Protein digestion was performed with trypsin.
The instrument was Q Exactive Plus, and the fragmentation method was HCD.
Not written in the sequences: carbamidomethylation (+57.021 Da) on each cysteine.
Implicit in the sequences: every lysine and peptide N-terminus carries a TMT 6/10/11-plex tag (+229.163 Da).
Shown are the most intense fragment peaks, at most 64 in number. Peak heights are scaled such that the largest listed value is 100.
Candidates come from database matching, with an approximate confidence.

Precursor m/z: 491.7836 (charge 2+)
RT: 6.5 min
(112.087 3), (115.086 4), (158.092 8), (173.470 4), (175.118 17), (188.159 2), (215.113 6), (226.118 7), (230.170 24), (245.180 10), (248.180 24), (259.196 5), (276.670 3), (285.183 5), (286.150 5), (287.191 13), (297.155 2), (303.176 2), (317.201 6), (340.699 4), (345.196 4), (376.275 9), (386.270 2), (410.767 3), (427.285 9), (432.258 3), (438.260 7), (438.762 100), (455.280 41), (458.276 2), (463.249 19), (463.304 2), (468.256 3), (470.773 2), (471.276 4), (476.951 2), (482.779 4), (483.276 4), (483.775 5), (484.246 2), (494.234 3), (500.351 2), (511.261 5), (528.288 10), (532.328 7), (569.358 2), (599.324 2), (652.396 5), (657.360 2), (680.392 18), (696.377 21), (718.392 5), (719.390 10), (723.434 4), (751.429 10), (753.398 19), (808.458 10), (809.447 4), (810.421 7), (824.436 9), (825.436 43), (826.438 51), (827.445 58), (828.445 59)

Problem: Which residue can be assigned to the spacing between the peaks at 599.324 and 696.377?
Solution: The separation is 97.053, consistent with proline (P) at residue mass 97.053.

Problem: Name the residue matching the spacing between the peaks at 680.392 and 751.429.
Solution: Spacing 71.037 -> alanine (A), residue mass 71.037.

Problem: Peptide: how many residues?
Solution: 8 residues in total.

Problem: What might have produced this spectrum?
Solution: GPAPQAGR - secure, 99%

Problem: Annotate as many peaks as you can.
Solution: y1 = 175.12, y3 = 303.18, y5 = 528.29, y6 = 599.32, y7 = 696.38, b1 = 287.19, b3 = 455.28, b5 = 680.39, b6 = 751.43, y1-NH3 = 158.09, y2-NH3 = 215.11, y3-NH3 = 286.15, y5-NH3 = 511.26, a1 = 259.20, a3 = 427.29, a5 = 652.40, a6 = 723.43, prec-H2O++ = 482.78, prec-NH3++ = 483.28, APQ internal = 297.16, Imm-R-NH3 = 112.09, whole tag = 230.17, prec-NH3++ M+1 = 483.78

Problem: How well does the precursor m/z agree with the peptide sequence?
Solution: The calculated m/z equals 491.7852; accordingly, the error equals -3.3 ppm.

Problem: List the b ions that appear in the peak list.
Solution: b1, b3, b5 and b6.

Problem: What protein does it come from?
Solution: Uncharacterized protein (CTHT_0057340, G0SCI4, Chaetomium thermophilum), residues 124 to 131.